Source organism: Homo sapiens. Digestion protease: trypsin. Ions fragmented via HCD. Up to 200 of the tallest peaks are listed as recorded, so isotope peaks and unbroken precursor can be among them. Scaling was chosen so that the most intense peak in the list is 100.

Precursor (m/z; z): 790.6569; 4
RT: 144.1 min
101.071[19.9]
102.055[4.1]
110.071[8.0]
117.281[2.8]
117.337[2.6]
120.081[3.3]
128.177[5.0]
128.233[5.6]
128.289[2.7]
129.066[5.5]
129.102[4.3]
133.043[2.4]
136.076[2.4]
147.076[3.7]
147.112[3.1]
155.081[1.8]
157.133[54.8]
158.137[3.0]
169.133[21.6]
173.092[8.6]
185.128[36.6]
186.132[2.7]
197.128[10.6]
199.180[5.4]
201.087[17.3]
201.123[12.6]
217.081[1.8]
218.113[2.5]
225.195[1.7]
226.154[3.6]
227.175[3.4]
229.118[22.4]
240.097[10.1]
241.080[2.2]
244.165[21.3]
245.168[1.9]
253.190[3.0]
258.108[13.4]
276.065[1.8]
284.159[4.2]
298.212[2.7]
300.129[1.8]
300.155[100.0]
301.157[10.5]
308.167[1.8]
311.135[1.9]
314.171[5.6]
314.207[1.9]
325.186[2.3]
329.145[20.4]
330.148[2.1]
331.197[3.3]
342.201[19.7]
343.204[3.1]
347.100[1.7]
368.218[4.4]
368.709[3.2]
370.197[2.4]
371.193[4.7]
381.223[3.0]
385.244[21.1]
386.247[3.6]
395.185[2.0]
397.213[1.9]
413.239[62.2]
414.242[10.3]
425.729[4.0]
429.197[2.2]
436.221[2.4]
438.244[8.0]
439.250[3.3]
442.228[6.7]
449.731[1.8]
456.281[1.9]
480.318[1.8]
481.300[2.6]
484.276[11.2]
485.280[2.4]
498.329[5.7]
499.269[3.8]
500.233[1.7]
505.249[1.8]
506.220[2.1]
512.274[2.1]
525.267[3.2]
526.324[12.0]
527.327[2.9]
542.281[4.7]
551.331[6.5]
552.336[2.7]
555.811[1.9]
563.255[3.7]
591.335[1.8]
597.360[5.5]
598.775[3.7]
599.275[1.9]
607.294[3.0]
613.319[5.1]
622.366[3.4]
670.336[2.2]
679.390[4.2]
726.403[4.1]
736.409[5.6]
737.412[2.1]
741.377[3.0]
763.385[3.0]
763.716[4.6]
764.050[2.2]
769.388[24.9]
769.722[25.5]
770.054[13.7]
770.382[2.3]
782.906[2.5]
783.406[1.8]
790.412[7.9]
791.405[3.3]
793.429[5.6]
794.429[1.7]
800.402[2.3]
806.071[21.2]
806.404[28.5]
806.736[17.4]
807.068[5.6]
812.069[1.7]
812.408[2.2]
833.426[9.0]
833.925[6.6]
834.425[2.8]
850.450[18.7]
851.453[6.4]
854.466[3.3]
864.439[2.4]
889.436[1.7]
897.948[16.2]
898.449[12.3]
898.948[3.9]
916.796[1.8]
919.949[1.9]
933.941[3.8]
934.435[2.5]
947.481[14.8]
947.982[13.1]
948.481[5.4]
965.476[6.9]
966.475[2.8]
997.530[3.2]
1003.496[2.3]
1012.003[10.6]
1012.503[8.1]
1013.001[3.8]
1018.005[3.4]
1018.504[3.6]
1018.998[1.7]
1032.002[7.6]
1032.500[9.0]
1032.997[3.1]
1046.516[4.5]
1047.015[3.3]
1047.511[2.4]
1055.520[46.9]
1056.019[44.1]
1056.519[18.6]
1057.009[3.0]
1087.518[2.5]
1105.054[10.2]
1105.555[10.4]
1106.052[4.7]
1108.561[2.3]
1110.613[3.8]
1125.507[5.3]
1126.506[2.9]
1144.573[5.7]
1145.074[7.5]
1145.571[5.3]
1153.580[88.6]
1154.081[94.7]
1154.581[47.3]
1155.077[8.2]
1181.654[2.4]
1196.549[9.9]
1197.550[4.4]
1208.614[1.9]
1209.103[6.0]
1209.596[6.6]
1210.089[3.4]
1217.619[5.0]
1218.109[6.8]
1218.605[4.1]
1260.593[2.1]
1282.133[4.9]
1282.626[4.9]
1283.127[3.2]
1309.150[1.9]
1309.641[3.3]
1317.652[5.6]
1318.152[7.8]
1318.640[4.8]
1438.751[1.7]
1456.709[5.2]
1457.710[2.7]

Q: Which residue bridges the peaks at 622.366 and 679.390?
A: Spacing 57.024 -> glycine (G), residue mass 57.021.

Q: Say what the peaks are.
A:
m/z 147.112: y1+ +K
m/z 244.165: y2+ +P
m/z 381.223: y3+ +H
m/z 438.244: y4+ +G
m/z 551.331: y5+ +L
m/z 622.366: y6+ +A
m/z 679.390: y7+ +G
m/z 736.409: y8+ +G
m/z 368.709: y8++
m/z 793.429: y9+ +G
m/z 850.450: y10+ +G
m/z 425.729: y10++
m/z 284.159: y10+++
m/z 965.476: y11+ +D
m/z 1125.507: y12+ +C[+57.0215]
m/z 563.255: y12++
m/z 1196.549: y13+ +A
m/z 598.775: y13++
m/z 782.906: y16++ +RVI
m/z 833.426: y17++ +T
m/z 897.948: y18++ +E
m/z 947.481: y19++ +V
m/z 1012.003: y20++ +E
m/z 1055.520: y21++ +S
m/z 1105.054: y22++ +V
m/z 1153.580: y23++ +P
m/z 769.388: y23+++
m/z 1217.619: y24++ +Q
m/z 812.069: y24+++
m/z 1282.133: y25++ +E
m/z 1317.652: y26++ +A
m/z 185.128: b2+ +AI
m/z 300.155: b3+ +D
m/z 413.239: b4+ +L
m/z 526.324: b5+ +I
m/z 597.360: b6+ +A
m/z 726.403: b7+ +E
m/z 854.466: b8+ +Q
m/z 129.102: y1-H2O+
m/z 226.154: y2-H2O+
m/z 889.436: y18-NH3++
m/z 1003.496: y20-NH3++
m/z 1046.516: y21-H2O++
m/z 1144.573: y23-H2O++
m/z 1208.614: y24-H2O++
m/z 1209.103: y24-NH3++
m/z 157.133: a2+
m/z 385.244: a4+
m/z 498.329: a5+
m/z 129.066: internal GA
m/z 169.133: internal PV-CO
m/z 173.092: internal AE-CO
m/z 197.128: internal PV
m/z 199.180: internal LI-CO
m/z 201.087: internal AE
m/z 201.123: internal ID-CO
m/z 217.081: internal SE
m/z 227.175: internal LI
m/z 229.118: internal ID
m/z 240.097: internal EQ-H2O
m/z 258.108: internal EQ
m/z 276.065: internal C[+57.0215]D
m/z 298.212: internal LIA
m/z 311.135: internal AEQ-H2O
m/z 314.171: internal IAE
m/z 325.186: internal QPV
m/z 329.145: internal AEQ
m/z 342.201: internal IDL
m/z 347.100: internal AC[+57.0215]D
m/z 442.228: internal IAEQ
m/z 512.274: internal PVSEV
m/z 101.071: immonium Q
m/z 102.055: immonium E
m/z 110.071: immonium H
m/z 133.043: immonium C(cam)
m/z 158.137: a2+ M+1
m/z 186.132: b2+ M+1
m/z 245.168: y2+ M+1
m/z 301.157: b3+ M+1
m/z 330.148: internal AEQ M+1
m/z 343.204: internal IDL M+1
m/z 386.247: a4+ M+1
m/z 414.242: b4+ M+1
m/z 439.250: y4+ M+1
m/z 527.327: b5+ M+1
m/z 552.336: y5+ M+1
m/z 599.275: y13++ M+1
m/z 737.412: y8+ M+1
m/z 769.722: y23+++ M+1
m/z 770.054: y23+++ M+2
m/z 783.406: y16++ M+1
m/z 794.429: y9+ M+1
m/z 812.408: y24+++ M+1
m/z 833.925: y17++ M+1
m/z 834.425: y17++ M+2
m/z 851.453: y10+ M+1
m/z 898.449: y18++ M+1
m/z 898.948: y18++ M+2
m/z 947.982: y19++ M+1
m/z 948.481: y19++ M+2
m/z 966.475: y11+ M+1
m/z 1012.503: y20++ M+1
m/z 1013.001: y20++ M+2
m/z 1047.015: y21-H2O++ M+1
m/z 1047.511: y21-H2O++ M+2
m/z 1056.019: y21++ M+1
m/z 1056.519: y21++ M+2
m/z 1105.555: y22++ M+1
m/z 1106.052: y22++ M+2
m/z 1126.506: y12+ M+1
m/z 1145.074: y23-H2O++ M+1
m/z 1145.571: y23-H2O++ M+2
m/z 1154.081: y23++ M+1
m/z 1154.581: y23++ M+2
m/z 1155.077: y23++ M+3
m/z 1197.550: y13+ M+1
m/z 1209.596: y24-NH3++ M+1
m/z 1210.089: y24-NH3++ M+2
m/z 1282.626: y25++ M+1
m/z 1283.127: y25++ M+2
m/z 1318.152: y26++ M+1

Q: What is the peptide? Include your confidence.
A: AIDLIAEQPVSEVETRVIAC[+57.0215]DGGGGALGHPK
Match confidence: 0.99

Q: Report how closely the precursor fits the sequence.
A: Error in ppm: -1.4 (calculated m/z 790.6580).

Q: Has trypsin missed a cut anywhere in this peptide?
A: The peptide has 1, after R16.

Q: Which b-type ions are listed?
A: b2, b3, b4, b5, b6, b7 and b8.